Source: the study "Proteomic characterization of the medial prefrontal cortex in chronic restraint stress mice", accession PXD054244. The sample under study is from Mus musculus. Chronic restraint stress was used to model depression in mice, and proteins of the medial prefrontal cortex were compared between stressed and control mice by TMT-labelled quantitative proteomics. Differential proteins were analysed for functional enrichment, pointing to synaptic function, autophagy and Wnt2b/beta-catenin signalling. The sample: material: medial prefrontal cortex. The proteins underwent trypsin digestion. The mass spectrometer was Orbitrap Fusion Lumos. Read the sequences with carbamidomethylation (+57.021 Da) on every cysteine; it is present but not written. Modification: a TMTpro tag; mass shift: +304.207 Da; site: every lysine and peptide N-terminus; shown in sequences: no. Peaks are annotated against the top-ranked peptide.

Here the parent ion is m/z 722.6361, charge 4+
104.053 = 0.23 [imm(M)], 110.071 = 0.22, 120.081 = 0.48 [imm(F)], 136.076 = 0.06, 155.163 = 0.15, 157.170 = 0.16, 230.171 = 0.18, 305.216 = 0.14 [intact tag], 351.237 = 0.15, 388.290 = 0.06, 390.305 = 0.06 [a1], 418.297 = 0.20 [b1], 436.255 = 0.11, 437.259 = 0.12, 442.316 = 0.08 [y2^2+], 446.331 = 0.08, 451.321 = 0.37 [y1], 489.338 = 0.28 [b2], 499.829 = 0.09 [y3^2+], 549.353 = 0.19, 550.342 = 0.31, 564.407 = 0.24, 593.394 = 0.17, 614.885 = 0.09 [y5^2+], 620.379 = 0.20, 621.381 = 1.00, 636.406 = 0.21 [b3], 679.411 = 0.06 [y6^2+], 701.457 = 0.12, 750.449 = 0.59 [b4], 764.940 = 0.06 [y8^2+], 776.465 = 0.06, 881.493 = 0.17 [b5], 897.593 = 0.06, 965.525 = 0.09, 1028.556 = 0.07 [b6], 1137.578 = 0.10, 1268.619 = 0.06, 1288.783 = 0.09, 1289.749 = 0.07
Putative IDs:
1) IAFNMFDTDGNEMVDKK 0.99
Elemental formula: C109[13C]21H206N24[15N]6O38S2
Monoisotopic mass: 2886.5077 Da
Explained intensity: 44%
Bond coverage: 12 of 16
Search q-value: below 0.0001
From protein: Calcium uptake protein 3, mitochondrial (Micu3, Q9CTY5)
Position in protein: 232-248